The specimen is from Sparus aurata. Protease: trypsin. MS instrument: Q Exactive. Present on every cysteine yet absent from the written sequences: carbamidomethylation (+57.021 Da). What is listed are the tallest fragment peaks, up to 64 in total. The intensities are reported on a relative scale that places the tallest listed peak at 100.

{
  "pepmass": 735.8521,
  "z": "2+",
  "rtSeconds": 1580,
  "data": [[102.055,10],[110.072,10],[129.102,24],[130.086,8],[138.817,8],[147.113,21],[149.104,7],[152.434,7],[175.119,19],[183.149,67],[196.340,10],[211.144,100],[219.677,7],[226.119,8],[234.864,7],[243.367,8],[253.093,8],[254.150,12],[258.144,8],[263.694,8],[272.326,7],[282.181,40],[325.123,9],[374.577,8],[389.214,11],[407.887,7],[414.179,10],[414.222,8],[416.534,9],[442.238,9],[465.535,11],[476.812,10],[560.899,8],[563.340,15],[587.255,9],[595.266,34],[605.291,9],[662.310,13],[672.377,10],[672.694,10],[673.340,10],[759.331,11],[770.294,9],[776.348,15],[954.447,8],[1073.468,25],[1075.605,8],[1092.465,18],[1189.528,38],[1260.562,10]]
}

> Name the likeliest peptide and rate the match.
1. PLAPGMQNGSENQK: confident

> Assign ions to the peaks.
[(147.113, "y1"), (389.214, "y3"), (605.291, "y5"), (662.310, "y6"), (776.348, "y7"), (1092.465, "y10"), (1189.528, "y11"), (595.266, "y11^2+"), (1260.562, "y12"), (211.144, "b2"), (282.181, "b3"), (129.102, "y1-H2O"), (130.086, "y1-NH3"), (258.144, "y2-NH3"), (759.331, "y7-NH3"), (183.149, "a2"), (226.119, "internal-APG"), (414.179, "internal-PGMQ"), (102.055, "E immonium")]